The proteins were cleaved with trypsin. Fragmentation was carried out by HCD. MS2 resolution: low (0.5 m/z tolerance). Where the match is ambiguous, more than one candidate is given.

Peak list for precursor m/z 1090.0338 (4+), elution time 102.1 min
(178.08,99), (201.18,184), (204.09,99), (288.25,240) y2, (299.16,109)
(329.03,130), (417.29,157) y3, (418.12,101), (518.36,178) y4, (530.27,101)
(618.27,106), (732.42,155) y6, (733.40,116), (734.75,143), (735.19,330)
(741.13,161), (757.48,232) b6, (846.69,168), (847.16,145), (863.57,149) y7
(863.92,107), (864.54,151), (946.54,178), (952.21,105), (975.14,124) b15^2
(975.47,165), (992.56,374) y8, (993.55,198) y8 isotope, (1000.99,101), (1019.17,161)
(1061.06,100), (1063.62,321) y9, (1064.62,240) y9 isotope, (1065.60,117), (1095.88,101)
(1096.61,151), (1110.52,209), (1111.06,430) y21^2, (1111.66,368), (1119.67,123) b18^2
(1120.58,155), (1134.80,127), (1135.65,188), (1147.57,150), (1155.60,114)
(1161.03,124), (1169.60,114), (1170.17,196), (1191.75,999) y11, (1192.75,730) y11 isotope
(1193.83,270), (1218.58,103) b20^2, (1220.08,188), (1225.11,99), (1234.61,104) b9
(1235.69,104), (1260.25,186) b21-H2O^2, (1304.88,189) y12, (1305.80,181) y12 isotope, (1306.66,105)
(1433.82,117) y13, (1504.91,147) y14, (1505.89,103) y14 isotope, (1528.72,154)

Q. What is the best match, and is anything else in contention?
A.
1. NREELDKYWSQQIEESTTVVTSQTAEIGAAEMTLTELR - 99%

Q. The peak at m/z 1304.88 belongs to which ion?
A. The peak at m/z 1304.88 belongs to y12, i.e. the last 12 residues (IGAAEMTLTELR), charge 1+.

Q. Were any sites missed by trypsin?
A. Uncut after R2 and K7; total 2.

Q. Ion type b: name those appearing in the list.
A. b6, b9, b15, b18 and b20.